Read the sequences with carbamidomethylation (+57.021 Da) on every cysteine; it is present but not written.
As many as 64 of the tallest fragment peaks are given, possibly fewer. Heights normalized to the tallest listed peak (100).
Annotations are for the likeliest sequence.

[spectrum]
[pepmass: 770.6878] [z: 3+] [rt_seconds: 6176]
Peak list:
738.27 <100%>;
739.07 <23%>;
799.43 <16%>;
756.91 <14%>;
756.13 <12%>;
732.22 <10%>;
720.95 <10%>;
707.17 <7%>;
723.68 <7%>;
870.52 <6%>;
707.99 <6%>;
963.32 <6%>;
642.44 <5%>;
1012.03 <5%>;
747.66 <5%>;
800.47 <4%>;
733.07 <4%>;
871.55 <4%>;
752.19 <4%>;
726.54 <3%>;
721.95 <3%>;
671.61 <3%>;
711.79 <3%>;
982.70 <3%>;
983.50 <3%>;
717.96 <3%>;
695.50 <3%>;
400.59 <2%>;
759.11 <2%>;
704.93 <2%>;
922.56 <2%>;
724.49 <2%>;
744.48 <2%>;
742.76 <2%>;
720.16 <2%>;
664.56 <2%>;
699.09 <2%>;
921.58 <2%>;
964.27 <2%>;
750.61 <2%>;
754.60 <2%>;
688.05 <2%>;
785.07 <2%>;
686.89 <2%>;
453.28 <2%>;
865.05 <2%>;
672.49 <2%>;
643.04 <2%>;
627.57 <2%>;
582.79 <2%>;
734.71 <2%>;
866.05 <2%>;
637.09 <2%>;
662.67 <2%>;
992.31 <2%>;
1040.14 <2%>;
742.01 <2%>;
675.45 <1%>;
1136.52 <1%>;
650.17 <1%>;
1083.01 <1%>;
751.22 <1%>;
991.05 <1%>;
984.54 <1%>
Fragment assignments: y7 870.52; y12^2 664.56; y17^2 921.58; y18^2 1012.03; b13^2 671.61; b14^2 720.95; y15-H3PO4^2 759.11; y18-H3PO4^2 963.32; p-H3PO4^3 738.27
Candidate: STVT(ph)KVTADVTSAVM(ox)GNPVT(ph)R
Match confidence: 40%
Also possible: S(ph)TVTKVTADVTSAVM(ox)GNPVT(ph)R (confidence 25%); ST(ph)VTKVTADVTSAVM(ox)GNPVT(ph)R (confidence 10%); STVTKVT(ph)ADVTSAVM(ox)GNPVT(ph)R (confidence 10%)
The fragments leave the site open.
Neutral mass: 2309.042 Da

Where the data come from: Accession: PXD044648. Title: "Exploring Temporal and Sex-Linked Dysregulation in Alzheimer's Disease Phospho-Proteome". Species of origin: Mus musculus. Sample conditions: material: hippocampus; time: 9 months of age; extract: TiO2-enriched phosphopeptides. The digestion used trypsin. The fragmentation method was CID, and the measurements were made on LTQ Orbitrap Elite. Fragment m/z values are accurate only to about 0.5.